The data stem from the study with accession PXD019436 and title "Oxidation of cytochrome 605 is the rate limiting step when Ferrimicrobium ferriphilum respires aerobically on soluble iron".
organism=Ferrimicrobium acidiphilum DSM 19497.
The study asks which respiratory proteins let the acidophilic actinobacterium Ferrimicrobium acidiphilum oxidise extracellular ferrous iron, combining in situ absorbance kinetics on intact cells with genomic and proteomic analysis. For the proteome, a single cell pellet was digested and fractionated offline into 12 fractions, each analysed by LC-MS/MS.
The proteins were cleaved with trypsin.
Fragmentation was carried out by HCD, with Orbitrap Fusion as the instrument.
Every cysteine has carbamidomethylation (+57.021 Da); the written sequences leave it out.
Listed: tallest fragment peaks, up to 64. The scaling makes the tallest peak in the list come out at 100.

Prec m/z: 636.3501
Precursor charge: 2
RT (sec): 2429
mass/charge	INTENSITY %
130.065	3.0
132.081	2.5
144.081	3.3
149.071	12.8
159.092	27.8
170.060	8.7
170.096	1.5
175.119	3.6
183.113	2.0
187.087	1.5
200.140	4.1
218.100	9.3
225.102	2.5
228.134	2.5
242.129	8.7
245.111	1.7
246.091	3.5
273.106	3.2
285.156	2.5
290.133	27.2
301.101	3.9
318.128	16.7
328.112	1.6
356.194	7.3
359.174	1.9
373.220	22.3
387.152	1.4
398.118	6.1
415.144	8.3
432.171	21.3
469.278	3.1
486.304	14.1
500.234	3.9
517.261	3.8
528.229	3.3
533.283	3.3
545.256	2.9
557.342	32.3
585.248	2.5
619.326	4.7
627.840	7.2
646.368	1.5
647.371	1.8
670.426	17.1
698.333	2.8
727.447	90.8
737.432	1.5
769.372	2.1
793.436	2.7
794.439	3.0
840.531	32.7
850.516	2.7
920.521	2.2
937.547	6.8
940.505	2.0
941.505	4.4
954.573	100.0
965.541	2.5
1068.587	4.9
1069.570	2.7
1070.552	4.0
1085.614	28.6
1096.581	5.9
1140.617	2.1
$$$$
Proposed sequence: WMNLGLALPTR, 99%
Molecular formula: C58H94N16O14S | Theoretical neutral mass: 1270.6856 Da | Mass error: +0.0 ppm | Matched intensity: 80% | Source protein: Multiple sugar-binding protein (msmE, A0A0D8FU92) | Organism: Ferrimicrobium acidiphilum | Residues the ladder does not order: P9-T10
Ion assignments: 954.573 = y9 | 727.447 = y7 | 840.531 = y8 | 557.342 = y5 | 1085.614 = y10 | 159.092 = imm(W) | 290.133 = a2 | 373.220 = y3 | 432.171 = b3 | 670.426 = y6 | 318.128 = b2 | 486.304 = y4 | 415.144 = b3-NH3 | 356.194 = y3-NH3 | 627.840 = precursor-NH3 2+ | 937.547 = y9-NH3 | 1068.587 = y10-NH3 | 200.140 = int(NL-CO) | 517.261 = a4 | 175.119 = y1 | 246.091 = int(MN) | 528.229 = b4-NH3 | 469.278 = y4-NH3 | 545.256 = b4 | 698.333 = b6-NH3 | 585.248 = b5-NH3 | 228.134 = int(NL) | 285.156 = int(NLG) | 769.372 = b7-NH3 | 359.174 = int(MNL)